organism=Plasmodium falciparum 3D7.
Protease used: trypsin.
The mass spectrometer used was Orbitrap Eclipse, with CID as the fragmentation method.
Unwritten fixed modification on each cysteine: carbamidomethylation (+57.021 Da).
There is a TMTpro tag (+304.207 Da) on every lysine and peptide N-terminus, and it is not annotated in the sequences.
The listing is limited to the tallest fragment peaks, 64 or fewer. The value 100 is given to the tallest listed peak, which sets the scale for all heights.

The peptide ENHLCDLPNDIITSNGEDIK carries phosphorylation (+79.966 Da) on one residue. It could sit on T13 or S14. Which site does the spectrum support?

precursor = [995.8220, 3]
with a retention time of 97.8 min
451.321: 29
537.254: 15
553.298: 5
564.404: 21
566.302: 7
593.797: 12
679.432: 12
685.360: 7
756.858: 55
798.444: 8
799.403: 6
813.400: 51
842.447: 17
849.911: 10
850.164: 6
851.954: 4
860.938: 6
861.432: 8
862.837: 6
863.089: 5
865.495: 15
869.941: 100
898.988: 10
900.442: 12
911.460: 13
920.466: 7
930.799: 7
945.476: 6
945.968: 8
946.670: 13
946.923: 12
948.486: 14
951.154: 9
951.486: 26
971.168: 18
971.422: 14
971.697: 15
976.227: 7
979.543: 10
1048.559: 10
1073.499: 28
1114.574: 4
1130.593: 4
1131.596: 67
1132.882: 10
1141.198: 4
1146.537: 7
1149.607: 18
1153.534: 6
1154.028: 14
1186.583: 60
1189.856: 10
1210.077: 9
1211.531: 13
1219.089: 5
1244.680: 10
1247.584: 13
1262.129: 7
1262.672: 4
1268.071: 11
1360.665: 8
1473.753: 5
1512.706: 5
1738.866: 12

b13(2+) at 920.466 and y7 at 1146.537 can be explained by S14 but not by T13. The site is S14, that is, ENHLCDLPNDIITS[Phospho]NGEDIK.

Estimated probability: 0.98
Identified fragments:
* 869.941 = b12(2+)
* 1186.583 = b7
* 756.858 = b10(2+)
* 813.400 = b11(2+)
* 451.321 = y1
* 1073.499 = b6
* 564.404 = y2
* 1149.607 = y8-98
* 537.254 = b6(2+)
* 865.495 = y5
* 1154.028 = b17(2+)
* 1211.531 = b18(2+)
* 911.460 = b13-18(2+)
* 1247.584 = y8
* 1738.866 = b12
* 679.432 = y3
* 593.797 = b7(2+)
* 900.442 = y13(2+)
* 1268.071 = b19(2+)
* 1048.559 = y7-98
* 979.543 = y6
* 861.432 = b12-17(2+)
* 1360.665 = y9
* 798.444 = b4
* 1146.537 = y7
* 685.360 = b3
* 920.466 = b13(2+)
* 860.938 = b12-18(2+)
* 1473.753 = y10
* 1512.706 = b10
* 1219.089 = b19-98(2+)
* 553.298 = PNDII internal